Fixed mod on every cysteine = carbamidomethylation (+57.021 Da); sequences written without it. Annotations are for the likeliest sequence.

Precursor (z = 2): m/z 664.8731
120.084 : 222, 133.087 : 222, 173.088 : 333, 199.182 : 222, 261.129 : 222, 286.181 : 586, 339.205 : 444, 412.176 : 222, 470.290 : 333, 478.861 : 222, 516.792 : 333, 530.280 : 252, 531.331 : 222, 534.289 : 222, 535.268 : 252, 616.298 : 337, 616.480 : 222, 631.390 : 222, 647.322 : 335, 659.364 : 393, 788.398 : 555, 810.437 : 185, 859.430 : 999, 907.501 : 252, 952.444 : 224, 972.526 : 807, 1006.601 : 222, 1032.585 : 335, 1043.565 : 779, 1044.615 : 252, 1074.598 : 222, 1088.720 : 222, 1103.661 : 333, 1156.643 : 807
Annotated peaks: 859.430 [y7]; 972.526 [y8]; 1156.643 [y10]; 1043.565 [y9]; 286.181 [b3]; 788.398 [y6]; 339.205 [b4-H2O]; 659.364 [y5]; 173.088 [b2]; 470.290 [b5]
Proposed sequence: TALAIAEQAVWR
How sure: 99%
Modifications: none
Chemical formula: C60H97N17O17
Intensity explained: 50%
Bond coverage: 6 of 11
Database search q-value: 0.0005
Observed mass: 1327.732 Da
Order taken from the database: T1-A2, Q8-R12

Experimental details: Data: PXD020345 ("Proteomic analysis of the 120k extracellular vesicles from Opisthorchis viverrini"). The analysed material came from Opisthorchis viverrini. Sample details: material: 120k extracellular vesicles from adult worm excretory/secretory products; medium: RPMI 1640 with 1% glucose; extract: intravesicular cargo proteins (sonication release); fraction: gel slice 3. Protease for the digest: trypsin. The spectra were recorded on TripleTOF 6600.